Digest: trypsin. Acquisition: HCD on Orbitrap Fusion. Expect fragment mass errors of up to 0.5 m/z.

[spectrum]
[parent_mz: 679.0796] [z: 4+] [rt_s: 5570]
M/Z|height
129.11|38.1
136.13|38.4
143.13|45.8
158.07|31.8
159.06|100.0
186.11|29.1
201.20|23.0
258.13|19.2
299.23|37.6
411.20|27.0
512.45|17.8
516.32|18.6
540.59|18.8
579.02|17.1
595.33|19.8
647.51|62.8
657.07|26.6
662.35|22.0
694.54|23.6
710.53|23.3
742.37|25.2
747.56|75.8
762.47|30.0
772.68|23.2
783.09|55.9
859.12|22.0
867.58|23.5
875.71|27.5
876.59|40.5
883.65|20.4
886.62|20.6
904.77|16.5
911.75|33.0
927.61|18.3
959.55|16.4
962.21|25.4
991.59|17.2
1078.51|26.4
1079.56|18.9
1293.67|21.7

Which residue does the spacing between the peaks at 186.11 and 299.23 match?
With a residue mass of 113.08, leucine or isoleucine (L/I) matches the gap of 113.12.

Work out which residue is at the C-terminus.
K, that is, lysine.

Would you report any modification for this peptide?
No, none.

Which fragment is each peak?
411.20 y3 +YTK, 991.59 y8, 1078.51 y9 +S, 1293.67 y11 +SQ, 747.56 y13^2 +SI, 783.09 y14^2 +A, 911.75 y16^2 +AW, 962.21 y17^2 +T, 186.11 b2 +NA, 299.23 b3 +L, 662.35 b6 +FCL, 129.11 y1-H2O, 158.07 a2, 647.51 y5 or y11^2, 136.13 imm Y, 159.06 imm W, 1079.56 y9 iso1

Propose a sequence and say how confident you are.
NALFCLETAWASISQSQESHVYTK (confidence 0.99)